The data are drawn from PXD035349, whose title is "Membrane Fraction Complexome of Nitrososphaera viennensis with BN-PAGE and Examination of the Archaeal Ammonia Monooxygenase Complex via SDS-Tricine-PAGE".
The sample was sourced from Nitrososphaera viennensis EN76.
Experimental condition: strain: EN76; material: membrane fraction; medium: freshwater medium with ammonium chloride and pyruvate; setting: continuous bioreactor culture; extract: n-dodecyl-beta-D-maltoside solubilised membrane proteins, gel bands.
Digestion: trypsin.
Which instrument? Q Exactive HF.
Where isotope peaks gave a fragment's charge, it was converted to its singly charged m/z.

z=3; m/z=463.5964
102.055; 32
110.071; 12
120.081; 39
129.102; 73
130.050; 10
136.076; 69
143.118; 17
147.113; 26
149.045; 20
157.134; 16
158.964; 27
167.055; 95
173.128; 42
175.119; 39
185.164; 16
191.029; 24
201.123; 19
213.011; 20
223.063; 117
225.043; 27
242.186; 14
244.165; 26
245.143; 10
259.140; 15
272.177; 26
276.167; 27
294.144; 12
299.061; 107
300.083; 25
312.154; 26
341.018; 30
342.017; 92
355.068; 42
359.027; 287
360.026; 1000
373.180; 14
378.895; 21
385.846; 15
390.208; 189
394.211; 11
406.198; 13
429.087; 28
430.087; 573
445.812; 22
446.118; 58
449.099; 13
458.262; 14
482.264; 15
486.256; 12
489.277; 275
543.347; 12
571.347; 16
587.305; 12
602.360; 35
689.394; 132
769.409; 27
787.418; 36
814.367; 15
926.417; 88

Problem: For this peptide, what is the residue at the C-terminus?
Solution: Arginine [R].

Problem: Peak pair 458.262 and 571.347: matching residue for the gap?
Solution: The step is 113.085; leucine or isoleucine (L/I) has residue mass 113.084 and matches it.

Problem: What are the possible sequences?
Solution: LKESIESLVNTR, probability 99%

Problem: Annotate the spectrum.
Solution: 175.119 (y1), 276.167 (y2), 390.208 (y3), 489.277 (y4), 245.143 (y4 2+), 602.360 (y5), 689.394 (y6), 242.186 (b2), 458.262 (b4), 571.347 (b5), 787.418 (b7), 394.211 (b7 2+), 259.140 (y2-NH3), 373.180 (y3-NH3), 769.409 (b7-H2O), 543.347 (a5), 102.055 (imm E)

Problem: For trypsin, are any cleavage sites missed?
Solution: Uncut after K2; total 1.

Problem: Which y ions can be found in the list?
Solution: y1, y2, y3, y4, y5 and y6.